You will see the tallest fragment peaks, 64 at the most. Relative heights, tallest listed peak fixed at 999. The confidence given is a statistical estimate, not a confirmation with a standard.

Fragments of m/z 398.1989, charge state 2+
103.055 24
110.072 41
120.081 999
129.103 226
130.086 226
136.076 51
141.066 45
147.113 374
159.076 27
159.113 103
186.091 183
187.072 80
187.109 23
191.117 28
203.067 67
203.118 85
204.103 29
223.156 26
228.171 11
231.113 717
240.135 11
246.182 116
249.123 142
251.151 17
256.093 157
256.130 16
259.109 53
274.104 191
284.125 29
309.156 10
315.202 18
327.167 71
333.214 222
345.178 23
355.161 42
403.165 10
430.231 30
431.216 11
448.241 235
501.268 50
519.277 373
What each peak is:
y1: 147.113
y2: 246.182
y3: 333.214
y4: 448.241
y5: 519.277
y1-H2O: 129.103
y1-NH3: 130.086
y2-H2O: 228.171
y3-H2O: 315.202
y4-H2O: 430.231
y4-NH3: 431.216
y5-H2O: 501.268
b2-H2O: 259.109
a2: 249.123
internal AD-CO: 159.076
internal SV-CO: 159.113
internal AD: 187.072
internal SV: 187.109
internal DS: 203.067
internal ADS-H2O: 256.093
internal ADS: 274.104
imm. F: 120.081
Call: EFADSVK [0.99]
Mass error: +2.8 ppm
Share of listed intensity explained: 72%
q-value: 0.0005

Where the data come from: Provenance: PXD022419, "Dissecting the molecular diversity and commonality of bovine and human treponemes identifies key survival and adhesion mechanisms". Sample conditions: material: cell pellet. Enzyme: trypsin. Instrument of acquisition: Q Exactive.